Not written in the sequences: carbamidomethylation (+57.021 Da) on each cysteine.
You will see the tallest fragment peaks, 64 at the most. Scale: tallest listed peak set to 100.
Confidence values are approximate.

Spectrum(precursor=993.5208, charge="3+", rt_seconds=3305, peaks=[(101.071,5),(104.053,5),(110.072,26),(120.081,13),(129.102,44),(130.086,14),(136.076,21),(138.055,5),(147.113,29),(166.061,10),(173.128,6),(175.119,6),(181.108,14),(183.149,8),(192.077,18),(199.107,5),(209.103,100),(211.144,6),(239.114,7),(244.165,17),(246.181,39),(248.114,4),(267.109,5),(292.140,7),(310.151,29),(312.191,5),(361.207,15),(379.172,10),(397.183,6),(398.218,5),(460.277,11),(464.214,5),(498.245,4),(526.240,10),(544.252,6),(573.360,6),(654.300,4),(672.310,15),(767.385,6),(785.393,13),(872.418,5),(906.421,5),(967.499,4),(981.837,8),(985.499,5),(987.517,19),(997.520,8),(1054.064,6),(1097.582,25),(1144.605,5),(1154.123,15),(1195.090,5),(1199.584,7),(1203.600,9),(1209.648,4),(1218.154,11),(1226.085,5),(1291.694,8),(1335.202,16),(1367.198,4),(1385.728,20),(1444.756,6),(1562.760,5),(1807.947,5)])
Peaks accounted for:
147.11 y1
246.18 y2
361.21 y3
181.11 y3²⁺
460.28 y4
573.36 y5
1144.61 y11
1444.76 y14
1807.95 y17
997.52 y19²⁺
1054.06 y20²⁺
1097.58 y21²⁺
1154.12 y22²⁺
1218.15 y23²⁺
1291.69 y24²⁺
1335.20 y25²⁺
1385.73 y26²⁺
209.10 b2
310.15 b3
397.18 b4
544.25 b5
672.31 b6
785.39 b7
872.42 b8
1203.60 b23²⁺
1367.20 b26²⁺
129.10 y1-H2O
130.09 y1-NH3
1209.65 y23-NH3²⁺
292.14 b3-H2O
379.17 b4-H2O
526.24 b5-H2O
654.30 b6-H2O
767.39 b7-H2O
967.50 b9-H2O
1195.09 b23-NH3²⁺
987.52 p-H2O³⁺
239.11 int HT
398.22 int GSRP
464.21 int TSFQ
101.07 immonium Q
104.05 immonium M
110.07 immonium H
120.08 immonium F
136.08 immonium Y
Likeliest peptide: AHTSFQISLSVSYIGSRPASNMAIVDVK
Posterior probability: 0.99
PTMs: none
Theoretical neutral mass: 2977.5331 Da
Taxon: Bos taurus
Observed mass: 2977.541 Da

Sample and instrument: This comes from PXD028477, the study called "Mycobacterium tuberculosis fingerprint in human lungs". Species listed for the study: Homo sapiens and Mycobacterium tuberculosis H37Rv. Sample conditions: material: exhaled breath condensate; extract: total protein, trypsin digest. The digestion used trypsin. Instrument for these spectra: Q Exactive HF-X.